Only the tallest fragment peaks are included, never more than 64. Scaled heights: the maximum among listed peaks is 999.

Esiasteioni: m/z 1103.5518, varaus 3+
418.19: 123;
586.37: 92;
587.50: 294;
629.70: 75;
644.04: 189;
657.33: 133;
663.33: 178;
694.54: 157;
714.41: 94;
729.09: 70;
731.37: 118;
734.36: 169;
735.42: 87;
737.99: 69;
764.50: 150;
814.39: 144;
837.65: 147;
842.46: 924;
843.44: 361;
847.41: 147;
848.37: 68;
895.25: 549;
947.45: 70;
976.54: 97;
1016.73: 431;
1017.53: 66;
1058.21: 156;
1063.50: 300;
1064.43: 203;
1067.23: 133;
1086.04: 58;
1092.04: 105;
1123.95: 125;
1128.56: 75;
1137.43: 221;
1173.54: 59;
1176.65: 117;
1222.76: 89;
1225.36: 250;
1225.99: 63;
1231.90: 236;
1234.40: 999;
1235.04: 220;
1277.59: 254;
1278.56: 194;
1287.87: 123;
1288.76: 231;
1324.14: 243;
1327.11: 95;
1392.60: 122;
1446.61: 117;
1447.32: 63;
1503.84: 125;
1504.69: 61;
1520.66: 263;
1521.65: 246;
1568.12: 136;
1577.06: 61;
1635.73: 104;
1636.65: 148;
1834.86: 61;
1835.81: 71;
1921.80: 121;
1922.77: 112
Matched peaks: 663.33 y5; 734.36 y6 +A; 847.41 y7 +L; 976.54 y8 +E; 1063.50 y9 +S; 1176.65 y10 +I; 1277.59 y11 +T; 1392.60 y12 +D; 1520.66 y13 +Q; 1635.73 y14 +D; 1834.86 y16 +AQ; 1921.80 y17 +S; 1137.43 y20++ +HLT; 1234.40 y22++ +PP; 1327.11 y24++ +GQ; 418.19 b2 +(+229.16)-ST; 586.37 b4 +PA; 657.33 b5 +A; 714.41 b6 +G; 842.46 b7 +Q; 1173.54 b10 +PPH; 587.50 b10++; 644.04 b11++ +L; 694.54 b12++ +T; 737.99 b13++ +S; 837.65 b15++ +AQ; 895.25 b16++ +D; 1016.73 b18++ +QD; 1067.23 b19++ +T; 1123.95 b20++ +I; 1231.90 b22++ +SE; 1324.14 b24++ +LA; 1447.32 b26++ +SC(+57.02); 1503.84 b27++ +L; 1568.12 b28++ +Q; 764.50 b14-H2O++; 1058.21 b19-H2O++; 1222.76 b22-H2O++; 735.42 y6 13C; 843.44 b7 13C; 848.37 y7 13C; 1064.43 y9 13C; 1278.56 y11 13C; 1521.65 y13 13C; 1835.81 y16 13C; 1922.77 y17 13C
Proposed peptide: (+229.16)-STPAAGQPPHLTSAQDQDTISELASC(+57.02)LQR
Estimated confidence: very strong, 99%
Modified residues: a TMT 6/10/11-plex tag on the N-terminus and carbamidomethylation on C26
Chemical formula: C135[13C]4H227N40[15N]O50S
Precursor mass error: +0.9 ppm
Explained intensity: 82%
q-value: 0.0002
Taxon: Homo sapiens
Observed mass: 3307.634 Da
Stretches of unproven order: S1-T2, P3-A4, A14-Q15, S25-C26

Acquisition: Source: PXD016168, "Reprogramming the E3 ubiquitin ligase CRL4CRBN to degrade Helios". Biological source: Homo sapiens. The digestion used trypsin. The measurements used Orbitrap Fusion Lumos as the mass spectrometer and CID for fragmentation. Expect fragment mass errors of up to 0.5 m/z.